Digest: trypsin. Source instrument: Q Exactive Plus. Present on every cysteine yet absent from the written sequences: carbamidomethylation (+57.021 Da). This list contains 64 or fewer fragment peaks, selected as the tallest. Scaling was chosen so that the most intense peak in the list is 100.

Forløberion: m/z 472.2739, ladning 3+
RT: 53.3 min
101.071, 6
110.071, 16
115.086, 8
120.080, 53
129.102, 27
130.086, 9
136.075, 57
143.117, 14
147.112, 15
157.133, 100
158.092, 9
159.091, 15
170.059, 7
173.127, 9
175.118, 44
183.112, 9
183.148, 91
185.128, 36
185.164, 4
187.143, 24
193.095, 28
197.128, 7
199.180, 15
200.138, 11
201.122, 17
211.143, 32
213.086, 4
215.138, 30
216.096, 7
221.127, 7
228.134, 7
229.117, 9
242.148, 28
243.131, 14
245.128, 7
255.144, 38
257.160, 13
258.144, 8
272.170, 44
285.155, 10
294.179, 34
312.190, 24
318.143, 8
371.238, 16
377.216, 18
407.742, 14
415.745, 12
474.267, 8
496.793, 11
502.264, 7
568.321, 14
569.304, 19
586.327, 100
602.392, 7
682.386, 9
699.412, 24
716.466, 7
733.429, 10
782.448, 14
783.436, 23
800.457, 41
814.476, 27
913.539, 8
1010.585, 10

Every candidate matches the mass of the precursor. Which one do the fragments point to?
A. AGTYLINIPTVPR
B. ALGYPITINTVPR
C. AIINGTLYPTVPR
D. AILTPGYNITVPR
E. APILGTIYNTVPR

Answer: B
b and y ion matches: 3 for A, 11 for B, 4 for C, 5 for D and 4 for E.

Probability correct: 0.99
Matched peaks: 136.075 immonium Y | 157.133 a2 | 158.092 y1-NH3 | 173.127 internal-TV-CO | 175.118 y1 | 183.112 internal-TV-H2O | 183.148 internal-PI-CO | 185.128 b2 | 187.143 internal-IT-CO | 197.128 internal-VP | 201.122 internal-TV | 211.143 internal-PI | 215.138 internal-IT | 216.096 internal-NT | 228.134 y4-NH3++ | 242.148 b3 | 255.144 y2-NH3 | 272.170 y2 | 285.155 y5-NH3++ | 294.179 internal-PIT-H2O | 312.190 internal-PIT | 318.143 internal-GYP | 371.238 y3 | 474.267 a5 | 496.793 y9-H2O++ | 502.264 b5 | 568.321 y5-H2O | 569.304 y5-NH3 | 586.327 y5 | 682.386 y6-NH3 | 699.412 y6 | 782.448 y7-H2O | 783.436 y7-NH3 | 800.457 y7 | 913.539 y8 | 1010.585 y9